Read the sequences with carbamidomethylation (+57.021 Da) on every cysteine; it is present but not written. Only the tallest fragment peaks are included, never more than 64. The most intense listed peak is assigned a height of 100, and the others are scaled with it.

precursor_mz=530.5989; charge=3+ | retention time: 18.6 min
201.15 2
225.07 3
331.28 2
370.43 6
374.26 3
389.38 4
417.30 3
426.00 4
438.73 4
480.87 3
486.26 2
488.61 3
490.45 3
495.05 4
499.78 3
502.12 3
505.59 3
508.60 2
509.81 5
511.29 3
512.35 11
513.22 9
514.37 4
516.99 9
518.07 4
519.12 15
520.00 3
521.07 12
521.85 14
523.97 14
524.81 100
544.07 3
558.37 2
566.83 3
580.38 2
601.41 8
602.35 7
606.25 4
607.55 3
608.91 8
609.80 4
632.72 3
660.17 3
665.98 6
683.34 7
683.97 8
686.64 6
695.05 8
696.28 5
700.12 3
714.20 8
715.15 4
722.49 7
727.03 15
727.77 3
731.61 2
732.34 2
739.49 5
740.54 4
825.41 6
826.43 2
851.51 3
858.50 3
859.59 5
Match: HSFGEGVHHLDNLK, high
PTMs: none; Calculated mass: 1588.7746 Da; Error: +0.1 ppm; Intensity explained: 36%; Bond coverage: 6 of 13
Identified fragments:
201.15 2 ?
225.07 3 b2
331.28 2 ?
370.43 6 ?
374.26 3 y3
389.38 4 ?
417.30 3 ?
426.00 4 ?
438.73 4 ?
480.87 3 ?
486.26 2 ?
488.61 3 ?
490.45 3 ?
495.05 4 ?
499.78 3 ?
502.12 3 ?
505.59 3 ?
508.60 2 ?
509.81 5 ?
511.29 3 ?
512.35 11 ?
513.22 9 ?
514.37 4 ?
516.99 9 y9^2
518.07 4 ?
519.12 15 ?
520.00 3 ?
521.07 12 ?
521.85 14 ?
523.97 14 ?
524.81 100 precursor-18^3
544.07 3 ?
558.37 2 b5
566.83 3 ?
580.38 2 ?
601.41 8 ?
602.35 7 ?
606.25 4 ?
607.55 3 ?
608.91 8 ?
609.80 4 ?
632.72 3 ?
660.17 3 ?
665.98 6 ?
683.34 7 ?
683.97 8 ?
686.64 6 ?
695.05 8 ?
696.28 5 ?
700.12 3 ?
714.20 8 b7
715.15 4 b7+i
722.49 7 ?
727.03 15 y13^2
727.77 3 ?
731.61 2 ?
732.34 2 ?
739.49 5 y6
740.54 4 ?
825.41 6 ?
826.43 2 ?
851.51 3 b8
858.50 3 ?
859.59 5 ?

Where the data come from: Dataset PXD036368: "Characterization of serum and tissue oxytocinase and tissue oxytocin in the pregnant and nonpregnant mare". Species sampled: Equus caballus. Protease used: trypsin. MS used: Orbitrap Fusion. Expect fragment mass errors of up to 0.5 m/z.